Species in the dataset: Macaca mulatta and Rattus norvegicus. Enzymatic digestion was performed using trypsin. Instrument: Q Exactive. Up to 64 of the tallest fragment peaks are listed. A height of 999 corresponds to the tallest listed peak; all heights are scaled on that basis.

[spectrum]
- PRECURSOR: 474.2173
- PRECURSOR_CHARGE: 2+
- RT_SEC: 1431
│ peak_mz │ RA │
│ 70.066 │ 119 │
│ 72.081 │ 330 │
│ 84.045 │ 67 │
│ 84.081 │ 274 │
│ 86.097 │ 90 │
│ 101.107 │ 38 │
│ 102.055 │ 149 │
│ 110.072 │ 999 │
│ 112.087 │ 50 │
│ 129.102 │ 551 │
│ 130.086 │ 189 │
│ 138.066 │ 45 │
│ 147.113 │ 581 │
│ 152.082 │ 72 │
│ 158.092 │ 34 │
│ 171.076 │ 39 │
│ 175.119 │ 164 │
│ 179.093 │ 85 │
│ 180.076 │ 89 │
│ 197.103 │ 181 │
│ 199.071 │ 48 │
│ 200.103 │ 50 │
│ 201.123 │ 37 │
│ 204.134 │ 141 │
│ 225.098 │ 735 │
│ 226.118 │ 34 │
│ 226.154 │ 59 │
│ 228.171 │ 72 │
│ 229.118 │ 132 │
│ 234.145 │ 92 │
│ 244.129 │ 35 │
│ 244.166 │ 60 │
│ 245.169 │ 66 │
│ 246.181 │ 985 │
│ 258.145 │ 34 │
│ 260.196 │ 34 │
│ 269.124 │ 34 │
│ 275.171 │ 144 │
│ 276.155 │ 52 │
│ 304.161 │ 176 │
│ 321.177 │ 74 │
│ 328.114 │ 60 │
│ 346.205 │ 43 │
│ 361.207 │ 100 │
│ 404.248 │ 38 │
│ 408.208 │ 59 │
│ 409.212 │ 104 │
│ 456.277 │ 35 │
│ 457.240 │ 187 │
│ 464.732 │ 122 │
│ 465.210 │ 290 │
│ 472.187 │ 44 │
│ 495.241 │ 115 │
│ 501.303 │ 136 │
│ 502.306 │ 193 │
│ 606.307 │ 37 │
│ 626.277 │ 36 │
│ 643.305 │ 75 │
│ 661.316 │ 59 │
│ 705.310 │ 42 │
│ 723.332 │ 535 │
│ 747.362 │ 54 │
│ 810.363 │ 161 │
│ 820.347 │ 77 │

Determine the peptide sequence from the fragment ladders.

The uncharged mass of the precursor at m/z 474.2173 (2+) is 946.420 Da.

Take water plus a proton (19.018) as the start and read the y series from the C-terminus:
y1 147.113: +128.095 = K
y2 234.145: +87.032 = S
y3 321.177: +87.032 = S
y4 408.208: +87.031 = S
y5 495.241: +87.033 = S
y6 626.277: +131.036 = M
y7 723.332: +97.055 = P
y8 810.363: +87.031 = S
Spacing between the final y ion and MH+: 137.06 = H

With a calculated mass of 946.418 Da, HSPMSSSSK is the matched peptide.

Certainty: high
Annotation:
* 147.11 = y1
* 234.15 = y2
* 321.18 = y3
* 408.21 = y4
* 495.24 = y5
* 626.28 = y6
* 723.33 = y7
* 810.36 = y8
* 225.10 = b2
* 129.10 = y1-H2O
* 130.09 = y1-NH3
* 197.10 = a2
* 465.21 = precursor-H2O++
* 70.07 = immonium P
* 84.08 = immonium K-NH3
* 101.11 = immonium K
* 110.07 = immonium H